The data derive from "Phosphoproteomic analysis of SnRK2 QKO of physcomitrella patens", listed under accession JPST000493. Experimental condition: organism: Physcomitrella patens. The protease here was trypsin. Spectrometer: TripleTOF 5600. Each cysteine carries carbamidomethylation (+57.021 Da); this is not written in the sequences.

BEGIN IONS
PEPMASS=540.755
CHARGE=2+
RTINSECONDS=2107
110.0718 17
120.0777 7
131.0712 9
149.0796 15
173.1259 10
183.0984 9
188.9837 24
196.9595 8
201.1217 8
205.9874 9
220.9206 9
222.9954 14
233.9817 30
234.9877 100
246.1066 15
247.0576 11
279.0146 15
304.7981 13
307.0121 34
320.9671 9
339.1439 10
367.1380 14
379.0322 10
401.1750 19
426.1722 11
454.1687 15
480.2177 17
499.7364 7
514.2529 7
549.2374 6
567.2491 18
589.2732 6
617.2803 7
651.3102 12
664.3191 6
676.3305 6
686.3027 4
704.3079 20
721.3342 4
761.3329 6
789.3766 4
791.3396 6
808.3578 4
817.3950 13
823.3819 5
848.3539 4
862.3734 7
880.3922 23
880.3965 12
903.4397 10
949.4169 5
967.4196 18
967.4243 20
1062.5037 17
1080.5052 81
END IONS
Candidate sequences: {"LSGGDHIHSGT": "99%"}
Modified residues: none | Matched intensity: 33% | Measured neutral mass: 1079.495 Da | Residues whose order the peaks leave open: G4-D5, S9-T11
Fragment matches: 401.1750 = y4 | 514.2529 = y5 +I | 651.3102 = y6 +H | 823.3819 = y8 +GD | 880.3922 = y9 +G | 967.4243 = y10 +S | 201.1217 = b2 +LS | 567.2491 = b6 | 817.3950 = b8 +IH | 246.1066 = y3-H2O | 862.3734 = y9-H2O | 949.4169 = y10-H2O | 549.2374 = b6-H2O | 173.1259 = a2 | 1080.5052 = parent | 110.0718 = H immonium